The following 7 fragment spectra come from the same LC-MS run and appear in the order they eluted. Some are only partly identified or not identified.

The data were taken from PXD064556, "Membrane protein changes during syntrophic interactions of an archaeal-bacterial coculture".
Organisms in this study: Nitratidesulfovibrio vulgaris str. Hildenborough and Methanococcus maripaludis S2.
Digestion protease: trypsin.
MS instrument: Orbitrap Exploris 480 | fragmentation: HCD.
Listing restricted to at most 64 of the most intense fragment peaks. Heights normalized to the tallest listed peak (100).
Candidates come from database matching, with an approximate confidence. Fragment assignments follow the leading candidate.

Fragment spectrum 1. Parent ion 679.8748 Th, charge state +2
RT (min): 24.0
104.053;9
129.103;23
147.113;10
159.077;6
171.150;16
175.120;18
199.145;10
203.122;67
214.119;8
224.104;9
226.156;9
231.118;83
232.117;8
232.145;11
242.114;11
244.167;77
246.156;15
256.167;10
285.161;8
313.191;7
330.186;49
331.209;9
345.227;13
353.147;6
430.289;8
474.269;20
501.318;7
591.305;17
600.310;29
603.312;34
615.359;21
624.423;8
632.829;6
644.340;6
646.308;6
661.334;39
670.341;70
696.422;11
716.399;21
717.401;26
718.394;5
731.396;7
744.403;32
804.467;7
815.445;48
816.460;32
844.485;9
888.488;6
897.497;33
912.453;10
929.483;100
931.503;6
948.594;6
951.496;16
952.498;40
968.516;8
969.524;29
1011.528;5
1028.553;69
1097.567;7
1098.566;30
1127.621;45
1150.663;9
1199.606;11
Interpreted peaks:
y1 +R: 175.12
y3 +VG: 331.21
y5 +AV: 501.32
y6 +N: 615.36
y7 +E: 744.40
y8 +A: 815.45
y9 +N: 929.48
y10 +V: 1028.55
y11 +V: 1127.62
b2 +MV: 231.12
b3 +V: 330.19
y9-NH3: 912.45
y10-NH3: 1011.53
a2: 203.12
internal VV-CO: 171.15
internal VV: 199.15
internal VN: 214.12
internal VVG: 256.17
internal VVN: 313.19
imm(M): 104.05
Best hit: MVVVNAENAVVGR selected as M+1
P(correct): 99%
Theoretical neutral mass: 1356.7184 Da
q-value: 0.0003

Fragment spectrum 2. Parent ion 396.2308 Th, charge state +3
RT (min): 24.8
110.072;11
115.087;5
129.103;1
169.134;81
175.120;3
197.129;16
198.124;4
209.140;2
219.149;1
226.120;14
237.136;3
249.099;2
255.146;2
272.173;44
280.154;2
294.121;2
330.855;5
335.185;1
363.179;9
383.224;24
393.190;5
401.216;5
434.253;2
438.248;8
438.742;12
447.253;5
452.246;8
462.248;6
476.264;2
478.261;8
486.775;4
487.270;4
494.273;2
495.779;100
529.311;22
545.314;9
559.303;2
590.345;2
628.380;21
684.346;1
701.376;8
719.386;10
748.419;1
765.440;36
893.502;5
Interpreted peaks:
y1 +R: 175.12
y2 +P: 272.17
y3 +E: 401.22
y4 +K: 529.31
y5 +V: 628.38
y6 +H: 765.44
y6++: 383.22
y7 +Q: 893.50
y7++: 447.25
y8++ +P: 495.78
y8+++: 330.86
y9++ +V: 545.31
b2 +PV: 197.13
b5 +PQH: 559.30
b5++: 280.15
y2-NH3: 255.15
y6-NH3: 748.42
y7-H2O++: 438.25
y7-NH3++: 438.74
y8-H2O++: 486.78
y8-NH3++: 487.27
a2: 169.13
internal PQ-CO: 198.12
internal HV-CO: 209.14
internal PQ: 226.12
internal HV: 237.14
internal PQH: 363.18
internal VPQH: 462.25
internal HVKE: 494.27
internal PQHVK: 590.35
internal PQHVKE: 719.39
imm(H): 110.07
Best hit: PVPQHVKEPR
P(correct): 99%
Theoretical neutral mass: 1185.6618 Da
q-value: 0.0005

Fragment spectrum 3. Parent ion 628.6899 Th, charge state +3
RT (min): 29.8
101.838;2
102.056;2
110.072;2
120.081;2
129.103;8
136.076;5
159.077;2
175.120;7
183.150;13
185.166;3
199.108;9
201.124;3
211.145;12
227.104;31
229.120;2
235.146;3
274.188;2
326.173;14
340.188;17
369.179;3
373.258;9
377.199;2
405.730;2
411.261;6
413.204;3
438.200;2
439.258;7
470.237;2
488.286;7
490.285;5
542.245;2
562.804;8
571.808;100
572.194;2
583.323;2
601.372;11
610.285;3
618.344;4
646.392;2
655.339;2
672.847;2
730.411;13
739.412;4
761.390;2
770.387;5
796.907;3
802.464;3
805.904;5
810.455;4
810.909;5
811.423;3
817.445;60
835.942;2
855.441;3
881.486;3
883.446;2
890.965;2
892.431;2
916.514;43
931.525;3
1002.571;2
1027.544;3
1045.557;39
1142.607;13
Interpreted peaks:
y4: 470.24
y5 +I: 583.32
y7 +GV: 739.41
y8 +A: 810.46
y8++: 405.73
y9 +A: 881.49
b6: 646.39
b9 +LDG: 931.53
b10 +A: 1002.57
y1-H2O: 129.10
b17-H2O++: 802.46
imm(H): 110.07
imm(F): 120.08
Best hit: KGFTVILDGAAAGVIHADK selected as M+1
P(correct): 85%
Theoretical neutral mass: 1882.0312 Da
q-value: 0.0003

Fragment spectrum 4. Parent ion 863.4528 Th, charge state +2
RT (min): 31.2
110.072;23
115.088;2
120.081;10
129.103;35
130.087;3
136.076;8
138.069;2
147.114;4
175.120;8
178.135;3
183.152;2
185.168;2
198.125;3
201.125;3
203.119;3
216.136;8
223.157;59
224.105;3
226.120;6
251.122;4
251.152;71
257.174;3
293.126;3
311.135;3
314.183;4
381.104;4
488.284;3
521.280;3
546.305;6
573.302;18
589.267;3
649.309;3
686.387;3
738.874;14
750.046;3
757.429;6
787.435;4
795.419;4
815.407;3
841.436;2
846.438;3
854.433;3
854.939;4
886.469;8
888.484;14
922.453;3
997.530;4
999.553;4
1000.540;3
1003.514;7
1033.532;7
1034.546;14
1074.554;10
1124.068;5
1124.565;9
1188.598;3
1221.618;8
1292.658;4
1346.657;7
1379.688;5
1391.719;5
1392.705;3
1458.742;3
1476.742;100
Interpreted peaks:
y1 +R: 175.12
y5: 573.30
y6 +L: 686.39
y7 +A: 757.43
y8 +E: 886.47
y9 +L: 999.55
b12: 1379.69
p-H2O++: 854.43
p-NH3++: 854.94
imm(F): 120.08
Best hit: NDKVTFLEALPEATR with a sodium ion in place of a proton (+21.982 Da); the site is not settled
P(correct): 40%

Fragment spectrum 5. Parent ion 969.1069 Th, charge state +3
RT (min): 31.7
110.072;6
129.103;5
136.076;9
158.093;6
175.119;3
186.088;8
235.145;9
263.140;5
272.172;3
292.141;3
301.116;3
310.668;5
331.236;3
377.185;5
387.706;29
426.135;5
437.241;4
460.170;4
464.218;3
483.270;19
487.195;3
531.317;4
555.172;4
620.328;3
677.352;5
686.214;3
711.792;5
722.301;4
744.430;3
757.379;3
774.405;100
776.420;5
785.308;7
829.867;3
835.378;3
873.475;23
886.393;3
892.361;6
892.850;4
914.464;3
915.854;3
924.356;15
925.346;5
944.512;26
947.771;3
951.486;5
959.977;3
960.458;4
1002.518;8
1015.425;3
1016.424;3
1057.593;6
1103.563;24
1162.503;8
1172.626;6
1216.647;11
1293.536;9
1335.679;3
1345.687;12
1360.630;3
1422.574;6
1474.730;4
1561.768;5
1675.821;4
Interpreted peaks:
y1 +R: 175.12
y2 +P: 272.17
y4 +PN: 483.27
y5 +H: 620.33
y5++: 310.67
y6 +G: 677.35
y7 +P: 774.41
y7++: 387.71
y8 +V: 873.48
y8++: 437.24
y9 +A: 944.51
y10 +I: 1057.59
y11 +D: 1172.63
y12 +Y: 1335.68
b2 +NA: 186.09
b3 +D: 301.12
b4 +W: 487.20
b7 +NER: 886.39
b8 +E: 1015.43
b9 +F: 1162.50
b10 +M: 1293.54
b11 +E: 1422.57
b11++: 711.79
b12++ +M[+15.9949]: 785.31
b14++ +YD: 924.36
b16++ +IA: 1016.42
y7-NH3: 757.38
b14-NH3++: 915.85
a2: 158.09
internal PGH: 292.14
internal M[+15.9949]YD: 426.14
imm(H): 110.07
imm(Y): 136.08
Best hit: NADWNEREFMEM[+15.9949]YDIAVPGHPNPR selected as M+1
P(correct): 99%
Theoretical neutral mass: 2903.2755 Da
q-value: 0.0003

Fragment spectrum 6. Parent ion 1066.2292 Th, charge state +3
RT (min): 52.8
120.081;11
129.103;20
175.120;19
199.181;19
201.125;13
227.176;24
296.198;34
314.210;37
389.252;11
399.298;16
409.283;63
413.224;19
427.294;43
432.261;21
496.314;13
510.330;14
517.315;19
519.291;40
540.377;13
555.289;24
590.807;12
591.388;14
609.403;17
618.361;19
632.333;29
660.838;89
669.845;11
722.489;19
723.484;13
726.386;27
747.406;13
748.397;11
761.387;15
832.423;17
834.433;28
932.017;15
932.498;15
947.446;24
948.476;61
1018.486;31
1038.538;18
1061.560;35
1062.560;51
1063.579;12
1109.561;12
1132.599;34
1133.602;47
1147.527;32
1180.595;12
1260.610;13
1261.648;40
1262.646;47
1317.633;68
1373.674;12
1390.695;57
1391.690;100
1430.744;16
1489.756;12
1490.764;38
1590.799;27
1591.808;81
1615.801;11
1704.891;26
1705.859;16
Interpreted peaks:
y1 +R: 175.12
y3 +LT: 389.25
y5 +GA: 517.32
y6 +D: 632.33
y7 +E: 761.39
y8 +A: 832.42
y9 +D: 947.45
y10 +A: 1018.49
y11 +E: 1147.53
y12 +L: 1260.61
y13 +G: 1317.63
y16 +GQL: 1615.80
b4: 413.22
y22-H2O++: 1062.56
y26-H2O++: 1262.65
Best hit: MPALP[+15.9949]AGTDALAATGLLGQLGLEADAEDGALTR selected as M+1
P(correct): 85%
Theoretical neutral mass: 3194.6129 Da

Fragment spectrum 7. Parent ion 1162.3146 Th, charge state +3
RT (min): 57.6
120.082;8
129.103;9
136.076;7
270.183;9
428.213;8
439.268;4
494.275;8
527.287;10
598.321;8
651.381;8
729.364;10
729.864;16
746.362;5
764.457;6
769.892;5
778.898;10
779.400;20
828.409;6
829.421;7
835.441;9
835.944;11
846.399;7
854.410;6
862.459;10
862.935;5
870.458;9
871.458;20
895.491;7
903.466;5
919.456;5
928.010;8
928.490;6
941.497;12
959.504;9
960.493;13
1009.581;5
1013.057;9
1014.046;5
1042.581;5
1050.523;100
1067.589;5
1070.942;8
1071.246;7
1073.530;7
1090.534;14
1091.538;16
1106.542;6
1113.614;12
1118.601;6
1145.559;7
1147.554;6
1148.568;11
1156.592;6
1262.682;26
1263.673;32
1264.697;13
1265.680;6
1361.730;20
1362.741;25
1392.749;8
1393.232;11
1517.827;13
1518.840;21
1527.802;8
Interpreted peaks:
y4: 494.28
y8: 854.41
y10 +PV: 1050.52
y12 +VL: 1262.68
y13 +V: 1361.73
y15 +GV: 1517.83
b4: 428.21
b5 +V: 527.29
b6 +A: 598.32
b8 +M[+15.9949]T: 846.40
b9 +L: 959.50
b10 +M: 1090.53
b11 +G: 1147.55
b8-H2O: 828.41
b9-CH4SO: 895.49
b9-H2O: 941.50
internal GVL: 270.18
imm(F): 120.08
b10 iso1: 1091.54
b11 iso1: 1148.57
y13 iso1: 1362.74
y15 iso1: 1518.84
Best hit: VVNDVAM[+15.9949]TLMGPVGGVLAILGVVVLPVTSGDTAFR selected as M+1
P(correct): 85%
Theoretical neutral mass: 3482.8881 Da
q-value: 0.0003